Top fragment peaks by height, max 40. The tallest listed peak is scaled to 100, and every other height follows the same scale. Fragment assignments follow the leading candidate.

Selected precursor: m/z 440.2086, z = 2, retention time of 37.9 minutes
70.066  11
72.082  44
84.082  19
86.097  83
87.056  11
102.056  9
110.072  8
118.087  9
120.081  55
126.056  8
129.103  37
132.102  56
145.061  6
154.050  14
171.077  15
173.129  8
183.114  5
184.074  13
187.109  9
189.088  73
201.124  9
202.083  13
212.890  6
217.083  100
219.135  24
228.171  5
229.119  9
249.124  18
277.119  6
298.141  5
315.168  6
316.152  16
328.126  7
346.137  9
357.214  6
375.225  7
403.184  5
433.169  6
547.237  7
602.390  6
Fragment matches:
ion	m/z
Imm-V	72.082
Imm-L/I	86.097
Imm-N	87.056
Imm-E	102.056
y1+	132.102
internal-SG	145.061
internal-SN-H2O	184.074
internal-VS	187.109
a2+	189.088
y2-H2O+	201.124
internal-SN	202.083
b2+	217.083
y2+	219.135
internal-EV	229.119
b3-H2O+	298.141
y3-H2O+	315.168
b3+	316.152
internal-SGSN	346.137
b4+	403.184
b6+	547.237
Top candidate: SEVSGSNSL
Reliability: very high
PTMs: none
Elemental formula: C34H58N10O17
Theoretical neutral mass: 878.3981 Da
Bonds covered: 6 of 8
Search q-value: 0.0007
Source protein: Zinc finger protein 445 (ZNF445, P59923)
Organism: Homo sapiens
Precursor neutral mass: 878.403 Da
Residues whose order the peaks leave open: S1-E2, G5-S6

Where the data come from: This one is from Homo sapiens. Conditions of this sample: strain: HAP1; material: cultured cells; extract: HLA class I immunopeptides (W6/32 immunoprecipitation). The peptides were measured without protease digestion. Fragmentation was carried out by HCD, with Q Exactive HF as the instrument.